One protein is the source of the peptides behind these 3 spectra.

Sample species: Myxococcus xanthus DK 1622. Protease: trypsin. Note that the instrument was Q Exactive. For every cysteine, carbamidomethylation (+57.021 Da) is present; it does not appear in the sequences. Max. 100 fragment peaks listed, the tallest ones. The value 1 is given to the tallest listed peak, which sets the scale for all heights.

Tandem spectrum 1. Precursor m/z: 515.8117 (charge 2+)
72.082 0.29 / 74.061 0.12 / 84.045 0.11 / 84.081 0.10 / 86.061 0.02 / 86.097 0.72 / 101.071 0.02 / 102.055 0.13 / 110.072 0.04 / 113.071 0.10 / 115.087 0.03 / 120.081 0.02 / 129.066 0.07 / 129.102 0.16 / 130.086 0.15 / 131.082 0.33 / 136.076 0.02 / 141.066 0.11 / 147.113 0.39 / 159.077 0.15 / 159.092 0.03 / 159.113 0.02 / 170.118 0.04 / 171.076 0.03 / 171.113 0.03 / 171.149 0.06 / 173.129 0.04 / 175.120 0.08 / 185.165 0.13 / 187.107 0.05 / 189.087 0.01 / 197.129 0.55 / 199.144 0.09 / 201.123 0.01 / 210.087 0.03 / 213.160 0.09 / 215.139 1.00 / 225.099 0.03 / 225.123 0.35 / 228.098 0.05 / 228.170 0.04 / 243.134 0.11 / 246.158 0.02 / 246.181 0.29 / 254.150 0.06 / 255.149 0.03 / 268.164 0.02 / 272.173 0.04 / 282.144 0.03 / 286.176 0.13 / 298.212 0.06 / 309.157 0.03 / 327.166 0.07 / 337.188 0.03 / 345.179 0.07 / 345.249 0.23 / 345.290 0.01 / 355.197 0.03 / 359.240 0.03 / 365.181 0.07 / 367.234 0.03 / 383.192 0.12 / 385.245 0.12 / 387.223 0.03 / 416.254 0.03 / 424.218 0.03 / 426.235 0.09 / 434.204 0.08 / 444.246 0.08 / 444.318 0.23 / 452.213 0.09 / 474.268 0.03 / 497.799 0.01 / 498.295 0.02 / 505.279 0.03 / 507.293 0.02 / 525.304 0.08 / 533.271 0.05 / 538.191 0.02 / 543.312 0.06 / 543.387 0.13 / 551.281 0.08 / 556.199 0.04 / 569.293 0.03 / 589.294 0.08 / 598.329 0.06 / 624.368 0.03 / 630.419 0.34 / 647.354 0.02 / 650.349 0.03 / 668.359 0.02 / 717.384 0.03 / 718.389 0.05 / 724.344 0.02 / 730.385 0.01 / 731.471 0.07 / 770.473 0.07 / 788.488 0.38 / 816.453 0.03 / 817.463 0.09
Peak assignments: 215.139 -> a2, 86.097 -> imm L/I, 147.113 -> y1, 788.488 -> y8, 225.123 -> b2-H2O, 630.419 -> y6, 131.082 -> GT-CO internal, 72.082 -> imm V, 246.181 -> y2, 345.249 -> y3, 444.318 -> y4, 129.102 -> y1-H2O, 130.086 -> y1-NH3, 159.077 -> GT internal, 102.055 -> a1, 543.387 -> y5, 286.176 -> SVV internal, 383.192 -> b4-H2O, 385.245 -> SVVV internal, 74.061 -> imm T, 141.066 -> GT-H2O internal, 84.045 -> imm E-H2O, 243.134 -> b2, 84.081 -> imm K-NH3, 199.144 -> VV internal, 345.179 -> GTSV internal, 770.473 -> y8-H2O, 731.471 -> y7, 171.149 -> VV-CO internal, 298.212 -> VVV internal, 187.107 -> SV internal, 228.170 -> y2-H2O, 387.223 -> TSVV internal, 171.113 -> LG internal, 171.076 -> TS-H2O internal, 282.144 -> b3-H2O, 569.293 -> b6-H2O, 268.164 -> SVV-H2O internal, 159.113 -> SV-CO internal, 668.359 -> b7-H2O, 507.293 -> prec-NH3++, 189.087 -> TS internal
Shortlist:
1. ELGTSVVVVK, probability 0.99

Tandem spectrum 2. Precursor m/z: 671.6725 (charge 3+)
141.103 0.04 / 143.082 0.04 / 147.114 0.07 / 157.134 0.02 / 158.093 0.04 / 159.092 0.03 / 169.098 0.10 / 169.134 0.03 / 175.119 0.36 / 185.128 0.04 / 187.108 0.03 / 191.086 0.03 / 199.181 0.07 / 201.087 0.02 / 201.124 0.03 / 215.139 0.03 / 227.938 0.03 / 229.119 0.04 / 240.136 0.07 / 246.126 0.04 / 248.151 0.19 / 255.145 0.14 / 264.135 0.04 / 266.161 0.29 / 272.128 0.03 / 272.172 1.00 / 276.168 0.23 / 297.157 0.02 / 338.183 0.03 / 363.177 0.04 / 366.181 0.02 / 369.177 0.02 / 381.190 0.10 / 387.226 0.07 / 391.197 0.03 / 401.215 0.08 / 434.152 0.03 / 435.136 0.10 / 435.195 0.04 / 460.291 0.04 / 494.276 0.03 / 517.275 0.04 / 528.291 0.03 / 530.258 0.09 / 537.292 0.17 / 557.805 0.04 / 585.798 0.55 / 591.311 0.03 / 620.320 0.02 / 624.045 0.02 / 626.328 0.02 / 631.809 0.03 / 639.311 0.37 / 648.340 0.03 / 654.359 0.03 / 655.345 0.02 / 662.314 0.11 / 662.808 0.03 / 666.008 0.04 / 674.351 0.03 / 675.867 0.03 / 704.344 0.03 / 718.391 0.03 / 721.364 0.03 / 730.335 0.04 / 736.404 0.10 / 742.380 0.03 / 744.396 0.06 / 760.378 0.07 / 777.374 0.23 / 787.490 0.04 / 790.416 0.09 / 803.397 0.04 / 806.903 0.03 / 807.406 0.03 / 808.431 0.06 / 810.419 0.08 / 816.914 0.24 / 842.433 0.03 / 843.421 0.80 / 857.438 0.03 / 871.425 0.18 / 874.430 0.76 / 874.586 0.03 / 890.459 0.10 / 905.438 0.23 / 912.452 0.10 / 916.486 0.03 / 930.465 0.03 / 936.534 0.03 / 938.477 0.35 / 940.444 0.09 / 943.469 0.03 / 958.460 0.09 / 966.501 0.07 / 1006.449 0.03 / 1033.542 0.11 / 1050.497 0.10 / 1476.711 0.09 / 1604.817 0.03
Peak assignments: 272.172 -> y2, 843.421 -> y7, 874.430 -> y14++, 585.798 -> b9++, 639.311 -> y10++, 175.119 -> y1, 938.477 -> y15++, 266.161 -> b2, 816.914 -> y13++, 248.151 -> b2-H2O, 871.425 -> b14++, 255.145 -> y2-NH3, 736.404 -> b6, 381.190 -> b3, 958.460 -> y8, 530.258 -> y4, 940.444 -> y8-H2O, 401.215 -> y3, 760.378 -> y12++, 730.335 -> y6, 185.128 -> LA internal, 363.177 -> b3-H2O, 229.119 -> DL internal, 158.093 -> y1-NH3, 494.276 -> b4, 742.380 -> b12++, 807.406 -> b13++ 13C, 718.391 -> b6-H2O, 201.124 -> DL-CO internal, 806.903 -> b13++, 528.291 -> b8++, 157.134 -> LA-CO internal, 201.087 -> AE internal
Shortlist:
1. HKDLLEYRDLAEEEPR, probability 0.99

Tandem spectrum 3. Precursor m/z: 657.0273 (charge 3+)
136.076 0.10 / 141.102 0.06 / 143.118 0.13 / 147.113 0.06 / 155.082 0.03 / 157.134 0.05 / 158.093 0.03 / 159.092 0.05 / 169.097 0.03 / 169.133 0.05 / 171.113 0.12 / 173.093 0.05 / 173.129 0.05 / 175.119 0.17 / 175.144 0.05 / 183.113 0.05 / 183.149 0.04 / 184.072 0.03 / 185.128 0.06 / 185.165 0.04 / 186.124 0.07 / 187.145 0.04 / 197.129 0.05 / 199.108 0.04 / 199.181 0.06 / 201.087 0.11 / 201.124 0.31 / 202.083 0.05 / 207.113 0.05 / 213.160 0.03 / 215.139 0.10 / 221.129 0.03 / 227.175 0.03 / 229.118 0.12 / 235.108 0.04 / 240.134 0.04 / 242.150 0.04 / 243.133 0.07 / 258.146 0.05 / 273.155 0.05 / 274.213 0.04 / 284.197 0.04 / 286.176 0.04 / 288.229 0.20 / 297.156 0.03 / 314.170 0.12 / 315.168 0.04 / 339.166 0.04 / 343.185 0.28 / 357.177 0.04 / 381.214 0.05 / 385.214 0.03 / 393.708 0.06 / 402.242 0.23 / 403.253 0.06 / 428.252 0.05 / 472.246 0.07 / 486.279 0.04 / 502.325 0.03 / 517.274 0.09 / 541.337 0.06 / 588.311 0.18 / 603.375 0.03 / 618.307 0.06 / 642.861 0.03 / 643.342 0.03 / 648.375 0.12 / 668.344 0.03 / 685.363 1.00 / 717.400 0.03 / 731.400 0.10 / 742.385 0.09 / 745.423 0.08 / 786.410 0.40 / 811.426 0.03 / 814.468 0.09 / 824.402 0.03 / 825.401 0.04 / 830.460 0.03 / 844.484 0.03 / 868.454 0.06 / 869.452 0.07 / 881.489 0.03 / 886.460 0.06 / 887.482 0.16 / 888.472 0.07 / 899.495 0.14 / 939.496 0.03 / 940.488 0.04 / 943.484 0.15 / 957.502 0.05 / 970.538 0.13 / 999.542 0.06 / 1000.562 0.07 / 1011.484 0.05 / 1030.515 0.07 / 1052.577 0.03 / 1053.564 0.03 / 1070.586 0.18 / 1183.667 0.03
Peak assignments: 685.363 -> y6, 786.410 -> y7, 201.124 -> LS internal, 343.185 -> y6++, 402.242 -> y3, 1070.586 -> b11, 588.311 -> y5, 175.119 -> y1, 899.495 -> y8, 970.538 -> y9, 143.118 -> GL-CO internal, 171.113 -> GL internal, 215.139 -> IT internal, 517.274 -> y4, 243.133 -> EL internal, 869.452 -> b9-H2O 13C, 186.124 -> b2, 868.454 -> b9-H2O, 393.708 -> y7++, 541.337 -> b5, 199.181 -> LL-CO internal, 886.460 -> b9, 999.542 -> b10, 185.128 -> LA internal, 173.129 -> LS-CO internal, 202.083 -> SN internal, 428.252 -> b4, 197.129 -> IT-H2O internal, 258.146 -> KE internal, 157.134 -> LA-CO internal, 183.113 -> LS-H2O internal, 242.150 -> GLA internal, 187.145 -> IT-CO internal, 315.168 -> b3, 199.108 -> TP internal, 240.134 -> KE-H2O internal, 286.176 -> AIT internal, 169.097 -> b2-NH3, 668.344 -> y6-NH3, 184.072 -> SN-H2O internal, 1183.667 -> b12, 1052.577 -> b11-H2O, 227.175 -> LL internal, 158.093 -> y1-NH3, 297.156 -> b3-H2O, 1053.564 -> b11-NH3, 811.426 -> b8-H2O, 642.861 -> b13++, 881.489 -> y8-H2O
Shortlist:
1. GKELLSNSGLAITPADNLR, probability 0.99

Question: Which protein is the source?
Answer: Succinate--CoA ligase [ADP-forming] subunit beta (sucC, Q1D6I9).

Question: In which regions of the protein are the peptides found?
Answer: ELGTSVVVVK (37-46), HKDLLEYRDLAEEEPR (226-241), GKELLSNSGLAITPADNLR (357-375).

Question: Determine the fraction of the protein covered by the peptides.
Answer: covered=45; length=386 residues; coverage=12%